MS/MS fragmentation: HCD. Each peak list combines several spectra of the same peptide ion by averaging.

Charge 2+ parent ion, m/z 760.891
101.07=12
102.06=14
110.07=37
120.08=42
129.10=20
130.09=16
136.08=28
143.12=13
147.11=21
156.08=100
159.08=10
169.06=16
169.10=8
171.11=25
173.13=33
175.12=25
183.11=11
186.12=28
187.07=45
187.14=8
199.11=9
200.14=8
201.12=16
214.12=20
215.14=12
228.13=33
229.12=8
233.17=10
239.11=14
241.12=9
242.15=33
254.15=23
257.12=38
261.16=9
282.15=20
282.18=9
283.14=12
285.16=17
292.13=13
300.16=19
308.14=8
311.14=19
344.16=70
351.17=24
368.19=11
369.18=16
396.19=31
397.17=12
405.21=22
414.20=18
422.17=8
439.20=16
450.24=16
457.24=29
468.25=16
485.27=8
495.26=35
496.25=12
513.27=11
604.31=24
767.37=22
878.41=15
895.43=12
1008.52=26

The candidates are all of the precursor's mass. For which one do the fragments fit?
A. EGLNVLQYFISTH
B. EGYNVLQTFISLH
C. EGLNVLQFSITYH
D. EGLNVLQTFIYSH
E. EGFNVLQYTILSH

Answer: A
b and y ions matched in the spectrum: 12 for A, 2 for B, 8 for C, 8 for D and 2 for E.

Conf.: almost certain
Fragment annotation: 101.07 = immonium Q, 102.06 = a1, 110.07 = immonium H, 120.08 = immonium F, 136.08 = immonium Y, 143.12 = int GL-CO, 156.08 = y1, 159.08 = a2, 169.06 = b2-H2O, 171.11 = int GL, 173.13 = int IS-CO, 183.11 = int IS-H2O, 186.12 = int NV-CO, 187.07 = b2, 200.14 = int LN-CO, 201.12 = int IS, 214.12 = int NV, 228.13 = int LN, 233.17 = int FI-CO, 239.11 = y2-H2O, 242.15 = int LQ, 257.12 = y2, 261.16 = int FI, 282.15 = b3-H2O, 283.14 = int YF-CO, 285.16 = int GLN, 292.13 = int QY, 300.16 = b3, 311.14 = int YF, 344.16 = y3, 396.19 = b4-H2O, 397.17 = b4-NH3, 405.21 = int LQY, 414.20 = b4, 439.20 = int QYF, 457.24 = y4, 485.27 = a5, 495.26 = b5-H2O, 513.27 = b5, 604.31 = y5, 767.37 = y6, 878.41 = y7-NH3, 895.43 = y7, 1008.52 = y8